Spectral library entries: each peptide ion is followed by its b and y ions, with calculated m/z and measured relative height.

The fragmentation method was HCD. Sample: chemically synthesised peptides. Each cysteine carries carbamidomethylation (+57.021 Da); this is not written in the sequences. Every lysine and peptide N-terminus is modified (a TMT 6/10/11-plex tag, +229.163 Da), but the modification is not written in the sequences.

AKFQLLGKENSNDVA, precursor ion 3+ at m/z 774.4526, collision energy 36
```text
189.123 7.4 y2
301.207 11.1 b1
329.736 14.8 b2++
403.270 18.5 b3++
467.300 100.0 b4++
523.842 77.8 b5++
580.384 44.4 b6++
608.895 7.4 b7++
658.465 3.7 b2
787.523 7.4 b8++
852.045 7.4 b9++
909.066 7.4 b10++
933.592 7.4 b4
1009.604 3.7 b12++
1046.676 7.4 b5
1067.117 11.1 b13++
1159.760 7.4 b6
1162.590 14.8 y9
1275.674 7.4 y10
1388.758 3.7 y11
```

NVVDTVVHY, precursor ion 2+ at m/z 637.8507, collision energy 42
```text
319.140 31.0 y2
344.213 23.0 b1
418.208 1.0 y3
443.282 40.0 b2
542.350 23.0 b3
657.377 100.0 b4
758.425 79.0 b5
857.493 26.0 b6
956.561 6.0 b7
```

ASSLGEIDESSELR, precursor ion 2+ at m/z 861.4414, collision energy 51
```text
175.119 100.0 y1
288.203 51.0 y2
301.207 55.0 b1
388.239 47.0 b2
417.246 3.0 y3
475.271 57.0 b3
504.278 3.0 y4
588.355 23.0 b4
591.310 8.0 y5
645.377 39.0 b5
720.352 9.0 y6
774.419 32.0 b6
835.379 1.0 y7
887.504 2.0 b7
1002.531 4.0 b8
```

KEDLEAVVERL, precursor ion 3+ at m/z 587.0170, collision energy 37
```text
132.102 3.0 y1
288.203 16.0 y2
294.218 6.0 b1++
358.739 11.0 b2++
416.252 100.0 b3++
417.246 5.0 y3
472.794 8.0 b4++
516.314 4.0 y4
537.316 34.0 b5++
572.834 52.0 b6++
615.382 4.0 y5
622.369 30.0 b7++
671.903 7.0 b8++
686.420 9.0 y6
736.424 7.0 b9++
815.462 10.0 y7
928.546 11.0 y8
1043.573 2.0 y9
1144.661 1.0 b6
1172.616 2.0 y10
```

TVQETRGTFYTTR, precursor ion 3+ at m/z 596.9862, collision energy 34
```text
175.119 24.0 y1
276.167 2.0 y2
331.218 5.0 b1
377.214 5.0 y3
430.286 9.0 b2
472.772 8.0 b6++
501.283 2.0 b7++
540.278 7.0 y4
551.786 100.0 y9++
558.345 13.0 b3
625.341 11.0 b9++
680.336 3.0 y11++
687.387 41.0 b4
706.872 13.0 b10++
729.870 5.0 y12++
757.396 11.0 b11++
807.920 12.0 b12++
845.415 15.0 y7
```

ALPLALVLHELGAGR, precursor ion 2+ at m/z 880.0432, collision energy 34
```text
175.119 14.0 y1
232.140 3.0 y2
301.207 67.0 b1
360.199 4.0 y4
414.291 100.0 b2
473.283 12.0 y5
602.326 7.0 y6
624.428 9.0 b4
643.905 12.0 b10++
673.401 9.0 y13++
695.465 11.0 b5
700.447 5.0 b11++
728.958 5.0 b12++
729.943 7.0 y14++
739.385 11.0 y7
764.477 3.0 b13++
808.549 11.0 b6
852.469 14.0 y8
907.618 16.0 b7
951.537 8.0 y9
1020.702 11.0 b8
1064.621 7.0 y10
1135.658 12.0 y11
1248.742 4.0 y12
1286.803 5.0 b10
1345.795 93.0 y13
1458.879 12.0 y14
```